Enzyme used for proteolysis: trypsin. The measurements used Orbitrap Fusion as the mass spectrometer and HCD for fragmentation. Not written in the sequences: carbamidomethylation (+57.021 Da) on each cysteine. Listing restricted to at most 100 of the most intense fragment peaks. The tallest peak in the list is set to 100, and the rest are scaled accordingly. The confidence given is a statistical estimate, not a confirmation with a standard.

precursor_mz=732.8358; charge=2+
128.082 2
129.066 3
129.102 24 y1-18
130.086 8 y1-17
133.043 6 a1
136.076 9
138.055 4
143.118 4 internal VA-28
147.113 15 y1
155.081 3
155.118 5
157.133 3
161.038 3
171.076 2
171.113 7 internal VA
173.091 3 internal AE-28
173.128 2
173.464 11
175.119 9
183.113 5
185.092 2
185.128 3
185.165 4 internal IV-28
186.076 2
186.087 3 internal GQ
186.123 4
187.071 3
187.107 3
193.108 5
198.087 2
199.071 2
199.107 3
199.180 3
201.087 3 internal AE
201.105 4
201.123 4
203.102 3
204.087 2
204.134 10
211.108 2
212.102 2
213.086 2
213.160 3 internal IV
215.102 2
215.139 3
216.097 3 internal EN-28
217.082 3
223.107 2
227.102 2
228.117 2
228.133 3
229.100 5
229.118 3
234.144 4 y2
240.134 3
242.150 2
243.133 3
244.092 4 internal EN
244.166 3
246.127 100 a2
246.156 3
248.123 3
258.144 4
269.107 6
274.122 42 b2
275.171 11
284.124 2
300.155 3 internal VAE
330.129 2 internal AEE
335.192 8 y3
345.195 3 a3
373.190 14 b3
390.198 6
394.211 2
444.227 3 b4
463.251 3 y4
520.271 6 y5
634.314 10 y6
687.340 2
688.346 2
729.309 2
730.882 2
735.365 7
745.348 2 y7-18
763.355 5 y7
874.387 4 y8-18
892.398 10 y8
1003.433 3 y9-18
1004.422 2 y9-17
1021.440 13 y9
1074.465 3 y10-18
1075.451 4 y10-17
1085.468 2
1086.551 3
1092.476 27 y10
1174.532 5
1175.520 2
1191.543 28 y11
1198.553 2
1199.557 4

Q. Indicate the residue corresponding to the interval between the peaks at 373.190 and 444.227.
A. The interval measures 71.037 and matches alanine (A), residue mass 71.037.

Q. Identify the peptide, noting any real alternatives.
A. CIVAEEENGQTSK [0.99]

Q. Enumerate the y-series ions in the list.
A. y1, y2, y3, y4, y5, y6, y7, y8, y9, y10 and y11.

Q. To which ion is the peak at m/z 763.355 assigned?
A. At m/z 763.355 the ion is y7, which denotes the last 7 residues (ENGQTSK), charge 1+.